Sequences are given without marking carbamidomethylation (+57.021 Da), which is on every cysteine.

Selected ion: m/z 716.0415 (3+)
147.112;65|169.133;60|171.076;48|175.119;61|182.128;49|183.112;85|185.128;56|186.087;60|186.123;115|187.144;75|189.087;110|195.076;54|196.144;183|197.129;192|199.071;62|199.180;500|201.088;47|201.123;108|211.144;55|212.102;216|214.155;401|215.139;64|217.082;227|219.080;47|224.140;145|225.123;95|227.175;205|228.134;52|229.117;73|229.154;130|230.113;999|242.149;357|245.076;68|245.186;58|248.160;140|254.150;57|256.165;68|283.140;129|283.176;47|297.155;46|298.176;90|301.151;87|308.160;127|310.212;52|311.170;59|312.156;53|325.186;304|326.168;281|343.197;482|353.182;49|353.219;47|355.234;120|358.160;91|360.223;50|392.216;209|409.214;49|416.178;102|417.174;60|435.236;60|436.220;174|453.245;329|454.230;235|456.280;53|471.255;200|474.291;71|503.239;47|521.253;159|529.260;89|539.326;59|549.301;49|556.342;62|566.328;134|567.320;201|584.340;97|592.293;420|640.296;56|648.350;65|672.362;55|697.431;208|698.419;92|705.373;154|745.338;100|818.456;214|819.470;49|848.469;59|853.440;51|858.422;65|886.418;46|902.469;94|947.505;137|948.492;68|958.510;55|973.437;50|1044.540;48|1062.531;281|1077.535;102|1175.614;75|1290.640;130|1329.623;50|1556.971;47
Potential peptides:
#1 LLSELDGKDIN[Deamidated]ELIAEGSTK (confident)
PTMs: deamidation on N11; Formula: C92H156N22O36; Theoretical neutral mass: 2145.1053 Da; Explained intensity: 24%; Bond coverage: 12 of 19; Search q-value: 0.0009; Protein: 60S acidic ribosomal protein P2 (MMYC01_206726, A0A175W089)
Matched peaks: 147.112 y1, 248.160 y2, 392.216 y4, 521.253 y5, 592.293 y6, 705.373 y7, 818.456 y8, 947.505 y9, 1062.531 y10, 1175.614 y11, 1290.640 y12, 227.175 b2, 503.239 y5-H2O, 199.180 a2, 301.151 int DGK, 358.160 int ELD, 416.178 int DGKD

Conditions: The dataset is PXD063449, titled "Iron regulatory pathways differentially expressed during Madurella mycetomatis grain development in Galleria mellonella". Biological source: Madurella mycetomatis. Mycelia grown 7 days in iron-deplete medium, ground in liquid nitrogen, SDS lysis, FASP tryptic digest; 250 ng peptides on Dionex RSLCnano with Q Exactive, 2 h 13 min gradient, Top15 DDA; Proteome Discoverer search. Experimental condition: strain: MM55; material: mycelia; treatment: iron limitation; time: 7 days; medium: iron-deplete yeast nitrogen base with glucose and glutamine, pH 6.5; extract: SDS lysate, FASP tryptic digest. Enzyme used for proteolysis: trypsin. Acquisition: HCD on Q Exactive.